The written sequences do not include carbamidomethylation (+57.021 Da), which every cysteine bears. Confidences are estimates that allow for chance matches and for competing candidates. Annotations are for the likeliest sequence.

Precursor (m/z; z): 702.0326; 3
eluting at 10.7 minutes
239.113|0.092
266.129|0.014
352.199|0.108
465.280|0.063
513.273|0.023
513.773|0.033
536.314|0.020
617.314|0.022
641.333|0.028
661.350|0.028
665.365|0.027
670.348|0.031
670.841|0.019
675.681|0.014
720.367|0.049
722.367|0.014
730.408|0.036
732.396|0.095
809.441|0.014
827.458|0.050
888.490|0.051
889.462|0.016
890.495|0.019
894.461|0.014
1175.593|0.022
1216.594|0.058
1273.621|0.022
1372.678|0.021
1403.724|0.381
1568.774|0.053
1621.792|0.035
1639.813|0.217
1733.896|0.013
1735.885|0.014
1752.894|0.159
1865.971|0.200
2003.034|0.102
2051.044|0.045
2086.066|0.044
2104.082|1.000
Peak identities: parent = 2104.08, y18 = 1639.81, y20 = 1865.97, y19 = 1752.89, b3 = 352.20, y21 = 2003.03, y8 = 732.40, b2 = 239.11, b4 = 465.28, b12 = 1216.59, y17 = 1568.77, y10 = 888.49, y16^2+ = 720.37, y18-H2O = 1621.79, y14^2+ = 641.33, y7 = 661.35, b6 = 665.37, y11^2+ = 513.27, b13 = 1273.62, b14 = 1372.68, b5 = 536.31, b15^2+ = 722.37, y19-NH3 = 1735.89, b9 = 894.46
Assignment: THLIAETGAGQHGVATATAAAR
How sure: near certain
Close rivals: none in contention
Modified residues: none; Chemical formula: C88H146N30O30; Explained intensity: 76%; Bonds covered: 13 of 21; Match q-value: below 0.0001; Order taken from the database: T7-G8, G10-Q11, T16-R22

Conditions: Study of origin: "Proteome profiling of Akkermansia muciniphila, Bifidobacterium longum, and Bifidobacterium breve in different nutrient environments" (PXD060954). Sample species: Akkermansia muciniphila ATCC BAA-835. Conditions of this sample: strain: ATCC BAA-835; treatment: monoculture; medium: BHI base medium; material: cell pellet; time: 24 h. Protein cleavage by trypsin. Instrument of acquisition: timsTOF Pro.